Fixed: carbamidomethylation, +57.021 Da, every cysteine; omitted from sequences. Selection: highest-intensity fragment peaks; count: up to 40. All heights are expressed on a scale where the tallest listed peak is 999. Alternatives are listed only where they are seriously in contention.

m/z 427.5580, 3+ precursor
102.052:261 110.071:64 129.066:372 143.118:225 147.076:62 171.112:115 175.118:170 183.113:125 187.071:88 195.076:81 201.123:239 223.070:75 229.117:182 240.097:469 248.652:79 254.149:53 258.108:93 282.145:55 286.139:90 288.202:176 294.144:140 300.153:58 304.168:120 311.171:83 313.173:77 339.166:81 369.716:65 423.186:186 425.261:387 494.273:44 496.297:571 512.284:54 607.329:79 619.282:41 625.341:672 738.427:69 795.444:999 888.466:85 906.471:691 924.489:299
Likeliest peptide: EQVEGLEAHLR (confidence 99%)
Elemental formula: C54H89N17O19
Calculated monoisotopic mass: 1279.6521 Da
Matched intensity: 80%
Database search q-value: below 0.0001
Protein match: Endocytosis protein 3 (SMACR_01000, A0A8S8ZLS1)
Protein's organism: Sordaria macrospora
Observed mass: 1279.652 Da
Residues the ladder does not order: E1-Q2
Ions assigned:
102.052 261 ?
110.071 64 Imm-H
129.066 372 ?
143.118 225 int GL-CO
147.076 62 ?
171.112 115 int GL
175.118 170 y1+
183.113 125 ?
187.071 88 int EG
195.076 81 ?
201.123 239 int VE-CO
223.070 75 ?
229.117 182 int VE
240.097 469 b2-H2O+
248.652 79 y4++
254.149 53 ?
258.108 93 b2+
282.145 55 int EGL-H2O
286.139 90 int VEG
288.202 176 y2+
294.144 140 ?
300.153 58 int EGL
304.168 120 y5-H2O++
311.171 83 ?
313.173 77 y5++
339.166 81 b3-H2O+
369.716 65 y6++
423.186 186 ?
425.261 387 y3+
494.273 44 ?
496.297 571 y4+
512.284 54 y9++
607.329 79 y5-H2O+
619.282 41 ?
625.341 672 y5+
738.427 69 y6+
795.444 999 y7+
888.466 85 ?
906.471 691 y8-H2O+
924.489 299 y8+

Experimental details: Biological source: Sordaria macrospora. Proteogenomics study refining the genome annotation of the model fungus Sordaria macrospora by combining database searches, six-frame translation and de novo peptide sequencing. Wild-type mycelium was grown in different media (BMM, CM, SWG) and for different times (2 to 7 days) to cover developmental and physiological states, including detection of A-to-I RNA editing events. Cleaved with trypsin.